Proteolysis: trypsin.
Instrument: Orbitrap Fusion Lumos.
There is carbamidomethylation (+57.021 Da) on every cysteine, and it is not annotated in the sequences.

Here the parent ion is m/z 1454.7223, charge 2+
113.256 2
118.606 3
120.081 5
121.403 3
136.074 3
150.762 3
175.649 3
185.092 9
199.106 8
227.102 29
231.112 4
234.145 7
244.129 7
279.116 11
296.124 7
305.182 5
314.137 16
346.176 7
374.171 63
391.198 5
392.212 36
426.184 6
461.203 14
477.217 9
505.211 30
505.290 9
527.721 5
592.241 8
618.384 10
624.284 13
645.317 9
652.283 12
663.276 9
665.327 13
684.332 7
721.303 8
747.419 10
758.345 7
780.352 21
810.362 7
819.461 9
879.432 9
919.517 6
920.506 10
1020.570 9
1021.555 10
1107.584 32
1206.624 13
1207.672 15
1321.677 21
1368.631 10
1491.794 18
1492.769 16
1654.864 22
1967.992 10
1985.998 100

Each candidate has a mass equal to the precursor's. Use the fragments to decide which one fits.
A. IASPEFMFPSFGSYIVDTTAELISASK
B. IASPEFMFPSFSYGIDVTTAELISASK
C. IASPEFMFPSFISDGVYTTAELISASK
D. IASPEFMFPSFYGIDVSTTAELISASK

Candidate D. Matched b and y ions per candidate: 11 for A, 11 for B, 11 for C and 14 for D.

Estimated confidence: 99%
Annotated peaks: 234.15 = y2, 305.18 = y3, 392.21 = y4, 505.29 = y5, 618.38 = y6, 747.42 = y7, 919.52 = y9, 1020.57 = y10, 1107.58 = y11, 1321.68 = y13, 1491.79 = y15, 1654.86 = y16, 1986.00 = y19, 645.32 = b6, 1967.99 = y19-H2O, 758.35 = b7-H2O, 185.09 = SP internal, 199.11 = PE-CO internal, 227.10 = PE internal, 279.12 = FM internal, 296.12 = SPE-H2O internal, 314.14 = SPE internal, 374.17 = PEF internal, 426.18 = FMF internal, 461.20 = SPEF internal, 505.21 = PEFM internal, 652.28 = PEFMF internal, 665.33 = PSFYGI internal, 120.08 = immonium F, 136.07 = immonium Y